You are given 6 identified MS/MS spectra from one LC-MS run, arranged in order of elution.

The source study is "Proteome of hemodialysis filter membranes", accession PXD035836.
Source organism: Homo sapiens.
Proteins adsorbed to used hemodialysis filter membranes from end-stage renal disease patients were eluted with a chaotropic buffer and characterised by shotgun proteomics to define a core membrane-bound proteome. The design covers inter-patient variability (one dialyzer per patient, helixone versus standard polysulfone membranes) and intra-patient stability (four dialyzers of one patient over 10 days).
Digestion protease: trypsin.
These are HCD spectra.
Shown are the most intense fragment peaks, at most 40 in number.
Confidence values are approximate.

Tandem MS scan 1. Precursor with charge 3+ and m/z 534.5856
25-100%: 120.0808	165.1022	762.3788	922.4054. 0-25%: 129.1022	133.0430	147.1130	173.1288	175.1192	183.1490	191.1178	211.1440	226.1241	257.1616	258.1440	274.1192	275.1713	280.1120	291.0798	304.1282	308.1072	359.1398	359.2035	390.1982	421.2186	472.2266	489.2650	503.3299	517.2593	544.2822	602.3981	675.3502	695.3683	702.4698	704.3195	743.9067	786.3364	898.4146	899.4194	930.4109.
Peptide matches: {"SLPTC[+57.0215]LPEC[+57.0215]GQPSR": 0.90}
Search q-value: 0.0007; Protein: Isoform 2 of Mannan-binding lectin serine protease 1 (MASP1, P48740-2); Measured neutral mass: 1600.735 Da
What each peak is:
133.0430 imm(C(cam))
173.1288 a2
175.1192 y1
359.2035 y3
544.2822 y5
704.3195 y6
930.4109 y8

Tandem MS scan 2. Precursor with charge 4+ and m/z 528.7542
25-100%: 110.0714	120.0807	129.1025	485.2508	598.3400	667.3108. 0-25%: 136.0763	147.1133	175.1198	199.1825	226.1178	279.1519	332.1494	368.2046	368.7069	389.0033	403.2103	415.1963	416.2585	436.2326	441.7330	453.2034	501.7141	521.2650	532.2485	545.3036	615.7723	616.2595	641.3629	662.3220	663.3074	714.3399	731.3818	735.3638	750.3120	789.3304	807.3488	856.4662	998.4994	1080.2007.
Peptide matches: {"HRQYEQC[+57.0215]LDFHLFYR": 0.99}
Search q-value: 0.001; Protein: Spectrin alpha chain, erythrocytic 1 (SPTA1, P02549); Measured neutral mass: 2110.988 Da
What each peak is:
110.0714 imm(H)
120.0807 imm(F)
136.0763 imm(Y)
175.1198 y1
368.2046 y5^2
441.7330 y6^2
485.2508 y3
501.7141 b7^2
598.3400 y4
615.7723 b9^2
714.3399 b5

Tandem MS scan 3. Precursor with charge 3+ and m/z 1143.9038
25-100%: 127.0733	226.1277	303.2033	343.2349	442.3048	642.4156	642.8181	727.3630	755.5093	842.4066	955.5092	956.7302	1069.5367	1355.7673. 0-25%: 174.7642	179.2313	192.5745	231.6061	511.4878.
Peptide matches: {"RAEQIEDINNTGTESASEEGDDSLLITVVPVK": 0.90}
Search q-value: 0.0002; Protein: Nexilin (NEXN, Q0ZGT2); Measured neutral mass: 3428.690 Da
What each peak is:
343.2349 y3
442.3048 y4
642.4156 y6
642.8181 b11^2
727.3630 b6
755.5093 y7
842.4066 b7
1069.5367 b9
1355.7673 y13

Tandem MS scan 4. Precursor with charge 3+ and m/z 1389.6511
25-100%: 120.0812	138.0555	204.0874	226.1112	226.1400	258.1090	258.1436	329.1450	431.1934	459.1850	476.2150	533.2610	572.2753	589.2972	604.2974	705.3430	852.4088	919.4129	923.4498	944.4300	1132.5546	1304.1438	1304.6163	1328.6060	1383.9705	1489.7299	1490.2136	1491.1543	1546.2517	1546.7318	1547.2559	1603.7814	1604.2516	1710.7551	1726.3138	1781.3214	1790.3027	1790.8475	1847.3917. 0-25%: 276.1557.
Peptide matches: {"QEAFLENEDLGNSLGSAEALLQKHEDFEEAFTAQEEK": 0.90}
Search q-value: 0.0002; Protein: Spectrin alpha chain, erythrocytic 1 (SPTA1, P02549); Measured neutral mass: 4165.931 Da
What each peak is:
120.0812 imm(F)
258.1090 b2
258.1436 y2-18
276.1557 y2
329.1450 b3
459.1850 b4-17
476.2150 b4
533.2610 y4
572.2753 b5-17
589.2972 b5
604.2974 y5
705.3430 y6
852.4088 y7
919.4129 y15^2
923.4498 y8
1328.6060 y11
1383.9705 p-17^3
1489.7299 y27^2
1546.2517 y28^2
1603.7814 y29^2
1781.3214 y32-17^2

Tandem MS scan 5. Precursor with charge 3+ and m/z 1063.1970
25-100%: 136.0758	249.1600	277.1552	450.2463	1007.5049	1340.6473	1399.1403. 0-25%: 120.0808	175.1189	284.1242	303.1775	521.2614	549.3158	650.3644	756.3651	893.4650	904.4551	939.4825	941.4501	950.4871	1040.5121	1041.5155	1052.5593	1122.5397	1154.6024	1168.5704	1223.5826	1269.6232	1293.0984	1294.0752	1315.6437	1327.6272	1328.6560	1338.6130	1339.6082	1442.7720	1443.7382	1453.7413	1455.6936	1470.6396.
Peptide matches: {"RQNDLEANVQFQQYLADLHEAETWIR": 0.90}
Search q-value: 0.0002; Protein: Spectrin alpha chain, erythrocytic 1 (SPTA1, P02549); Measured neutral mass: 3186.569 Da
What each peak is:
120.0808 imm(F)
136.0758 imm(Y)
175.1189 y1
521.2614 y8^2
756.3651 b6
904.4551 y7
941.4501 b8
1040.5121 b9
1041.5155 y8
1154.6024 y9
1168.5704 b10
1269.6232 y10
1315.6437 b11
1328.6560 y22-18^2
1340.6473 y11
1453.7413 y12

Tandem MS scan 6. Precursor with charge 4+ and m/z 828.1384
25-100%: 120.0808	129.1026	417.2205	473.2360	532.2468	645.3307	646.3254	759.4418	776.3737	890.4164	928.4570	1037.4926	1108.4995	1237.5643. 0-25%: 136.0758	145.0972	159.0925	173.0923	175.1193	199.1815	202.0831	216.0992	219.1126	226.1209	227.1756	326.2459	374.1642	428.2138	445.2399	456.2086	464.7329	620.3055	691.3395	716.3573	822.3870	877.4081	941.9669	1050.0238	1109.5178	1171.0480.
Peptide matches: {"ATSNVFAMFDQSQIQEFKEAFNMIDQNR": 0.99}
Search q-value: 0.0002; Measured neutral mass: 3308.524 Da
What each peak is:
120.0808 imm(F)
145.0972 a2
173.0923 b2
175.1193 y1
202.0831 internal SN
216.0992 internal QS
219.1126 internal FA
374.1642 b4
417.2205 y3
445.2399 a5
456.2086 b5-17
473.2360 b5
532.2468 y4
620.3055 b6
645.3307 y5
691.3395 b7
776.3737 y6
822.3870 b8
890.4164 y7
941.9669 y15^2
1037.4926 y8
1171.0480 y19^2
1237.5643 y10